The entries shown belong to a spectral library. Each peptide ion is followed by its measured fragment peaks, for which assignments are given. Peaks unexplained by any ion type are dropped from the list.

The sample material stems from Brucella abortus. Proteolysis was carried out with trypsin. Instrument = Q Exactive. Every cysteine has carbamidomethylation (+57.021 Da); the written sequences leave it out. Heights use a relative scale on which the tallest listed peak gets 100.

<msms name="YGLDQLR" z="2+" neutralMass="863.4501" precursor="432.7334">
<mz>136.076 143.118 158.092 171.113 175.119 193.098 221.093 244.094 271.176 288.204 398.251 399.234 416.262 514.263 531.293 644.370 684.367 701.396</mz>
<intensity>100 2 1 1 10 8 13 4 3 5 3 3 25 2 35 26 3 88</intensity>
<label>"immonium Y" "GL-28 internal" "y_1-17" "GL internal" "y_1" "a_2" "b_2" "DQ internal" "y_2-17" "y_2" "y_3-18" "y_3-17" "y_3" "y_4-17" "y_4" "y_5" "y_6-17" "y_6"</label>
</msms>
Posterior probability: 99%

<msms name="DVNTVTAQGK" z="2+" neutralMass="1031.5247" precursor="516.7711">
<mz>129.102 130.086 147.113 173.093 187.109 198.088 201.124 204.134 215.103 216.098 315.166 329.148 332.193 400.716 403.231 412.182 430.191 487.246 504.279 603.350 704.391 800.431 801.419 818.442</mz>
<intensity>15 3 13 4 100 10 3 12 16 10 13 3 10 8 15 4 3 3 40 21 15 8 15 27</intensity>
<label>"y_1-18" "y_1-17" "y_1" "TA internal" "a_2" "NT-18 internal" "TV internal" "y_2" "b_2" "NT internal" "y_3-17" "b_3" "y_3" "y_8-18^2" "y_4" "b_4-18" "b_4" "y_5-17" "y_5" "y_6" "y_7" "y_8-18" "y_8-17" "y_8"</label>
</msms>
Posterior probability: 99%

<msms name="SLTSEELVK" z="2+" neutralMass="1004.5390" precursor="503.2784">
<mz>129.102 130.087 147.113 173.129 189.087 201.124 215.139 217.083 243.134 246.182 259.092 302.171 346.125 431.213 447.174 450.761 459.211 488.310 494.274 617.352 704.388 788.407 805.434</mz>
<intensity>8 9 10 100 1 20 2 2 2 7 2 2 6 2 8 2 4 5 7 7 17 1 45</intensity>
<label>"y_1-18" "y_1-17" "y_1" "a_2" "TS internal" "b_2" "LT internal" "SE internal" "EL internal" "y_2" "EE internal" "b_3" "SEE internal" "LTSE internal" "TSEE internal" "y_8-18^2" "SEEL internal" "y_4" "prec-18^2" "y_5" "y_6" "y_7-17" "y_7"</label>
</msms>
Posterior probability: 99%

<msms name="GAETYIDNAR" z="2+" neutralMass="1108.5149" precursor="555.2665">
<mz>129.067 136.076 158.093 175.120 203.102 213.087 229.131 230.115 231.099 237.123 246.155 247.108 258.110 265.119 341.145 343.170 359.158 360.197 458.201 475.228 504.209 571.288 588.312 751.377 852.422 963.453 981.465</mz>
<intensity>36 35 4 22 2 18 2 3 9 13 7 4 10 7 11 8 7 50 6 62 3 3 100 83 68 16 16</intensity>
<label>"b_2" "immonium Y" "y_1-17" "y_1" "ET-28 internal" "ET-18 internal" "y_2-17" "a_3" "ET internal" "TY-28 internal" "y_2" "TY-18 internal" "b_3" "TY internal" "b_4-18" "y_3-17" "b_4" "y_3" "y_4-17" "y_4" "b_5-18" "y_5-17" "y_5" "y_6" "y_7" "y_8-18" "y_8"</label>
</msms>
Posterior probability: 99%

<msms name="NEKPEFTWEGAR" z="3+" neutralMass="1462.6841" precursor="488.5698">
<mz>120.081 158.093 159.092 175.120 216.099 226.083 227.103 240.135 246.156 258.145 286.151 288.134 301.140 303.178 309.653 316.129 354.176 355.160 374.171 414.211 415.199 432.221 475.220 502.264 537.759 581.259 598.280 618.301 719.351 745.348 828.383 846.403 848.399 866.421 978.434 1074.494 1092.510</mz>
<intensity>49 16 85 36 14 3 22 4 3 4 10 9 17 92 4 4 4 8 18 22 8 100 4 3 3 3 14 88 19 7 8 11 4 4 3 3 5</intensity>
<label>"immonium F" "y_1-17" "immonium W" "y_1" "a_2" "b_2-18" "PE internal" "EK-18 internal" "y_2" "EK internal" "y_3-17" "TW internal" "y_5-17^2" "y_3" "y_5^2" "WE internal" "b_3-18" "b_3-17" "PEF internal" "y_4-18" "y_4-17" "y_4" "PEFT internal" "KPEF internal" "y_9-18^2" "b_9^2" "b_5" "y_5" "y_6" "b_6" "b_7-18" "b_7" "y_7-18" "y_7" "y_8-17" "y_9-18" "y_9"</label>
</msms>
Posterior probability: 99%